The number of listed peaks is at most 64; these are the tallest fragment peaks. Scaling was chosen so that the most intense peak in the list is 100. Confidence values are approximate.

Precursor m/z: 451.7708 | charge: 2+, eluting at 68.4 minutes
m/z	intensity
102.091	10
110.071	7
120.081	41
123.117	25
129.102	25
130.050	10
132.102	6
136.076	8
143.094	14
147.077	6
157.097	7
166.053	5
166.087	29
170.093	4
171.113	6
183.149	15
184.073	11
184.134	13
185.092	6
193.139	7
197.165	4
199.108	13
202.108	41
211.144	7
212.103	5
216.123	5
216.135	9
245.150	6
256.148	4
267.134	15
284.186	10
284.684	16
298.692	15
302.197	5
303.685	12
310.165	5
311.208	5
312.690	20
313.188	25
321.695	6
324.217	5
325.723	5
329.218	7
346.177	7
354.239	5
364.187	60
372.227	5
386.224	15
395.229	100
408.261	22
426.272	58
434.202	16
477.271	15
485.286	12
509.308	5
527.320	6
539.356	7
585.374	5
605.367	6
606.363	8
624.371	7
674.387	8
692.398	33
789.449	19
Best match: LPSKLPTF
Confidence: near certain
Close rivals: none
Modifications: none
Molecular formula: C44H71N9O11
Calculated mass: 901.5273 Da
Explained intensity: 59%
Cleavages seen: 7 of 7
Protein's organism: Homo sapiens
Order not shown by the fragments: none
What each peak is: 166.087 y(1); 267.134 y(2); 364.187 y(3); 477.271 y(4); 605.367 y(5); 692.398 y(6); 789.449 y(7); 395.229 y(7)++; 211.144 b(2); 426.272 b(4); 539.356 b(5); 346.177 y(3)-H2O; 674.387 y(6)-H2O; 386.224 y(7)-H2O++; 408.261 b(4)-H2O; 183.149 a(2); 157.097 int PS-CO; 171.113 int PT-CO; 185.092 int PS; 199.108 int PT; 216.135 int SK; 311.208 int SKL-H2O; 313.188 int PSK; 329.218 int SKL; 624.371 int PSKLPT; 120.081 immonium F

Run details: Sample source (organism): Homo sapiens. No protease step here; the peptides were measured undigested. Instrument: Orbitrap Eclipse (fragmentation by HCD).